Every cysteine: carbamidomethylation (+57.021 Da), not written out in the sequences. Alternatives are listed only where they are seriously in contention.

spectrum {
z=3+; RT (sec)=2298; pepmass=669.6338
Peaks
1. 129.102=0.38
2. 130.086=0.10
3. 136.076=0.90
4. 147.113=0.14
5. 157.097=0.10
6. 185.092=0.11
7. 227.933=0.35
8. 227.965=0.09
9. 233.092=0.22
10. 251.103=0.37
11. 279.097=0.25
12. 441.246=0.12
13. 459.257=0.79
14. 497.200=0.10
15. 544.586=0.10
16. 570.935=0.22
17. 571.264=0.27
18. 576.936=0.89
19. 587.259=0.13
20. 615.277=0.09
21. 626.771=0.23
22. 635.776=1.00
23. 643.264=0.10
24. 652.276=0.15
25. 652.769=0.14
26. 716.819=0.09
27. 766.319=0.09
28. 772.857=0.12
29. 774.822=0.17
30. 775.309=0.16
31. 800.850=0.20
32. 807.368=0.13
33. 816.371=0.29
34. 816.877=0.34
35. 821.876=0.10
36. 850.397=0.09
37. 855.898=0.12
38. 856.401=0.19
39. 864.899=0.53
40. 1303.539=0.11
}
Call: YDPSLKPWSASYDPGSAK and a calcium ion in place of two protons (+37.947 Da), position not fixed by the fragments (weak)
Fragment assignments: 147.11 = y1 +K, 459.26 = y5, 775.31 = y7 +YD[+37.9469], 1303.54 = y12, 652.28 = y12 2+, 772.86 = y14 2+ +LK, 816.37 = y15 2+ +S, 544.59 = y15 3+, 864.90 = y16 2+ +P, 576.94 = y16 3+, 615.28 = y17 3+ +D, 279.10 = b2 +YD, 774.82 = b13 2+, 129.10 = y1-H2O, 130.09 = y1-NH3, 441.25 = y5-H2O, 643.26 = y12-H2O 2+, 807.37 = y15-H2O 2+, 855.90 = y16-H2O 2+, 856.40 = y16-NH3 2+, 766.32 = b13-NH3 2+, 251.10 = a2, 157.10 = PS-CO internal, 185.09 = PS internal, 136.08 = Imm-Y, 816.88 = y15 2+ M+1

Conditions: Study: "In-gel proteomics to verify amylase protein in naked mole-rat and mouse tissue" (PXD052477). Organisms in this study: Mus musculus and Heterocephalus glaber. Experimental condition: extract: in-gel tryptic digest. Proteins were cut into peptides with trypsin. Spectra were acquired by HCD fragmentation; the instrument was Orbitrap Exploris 480.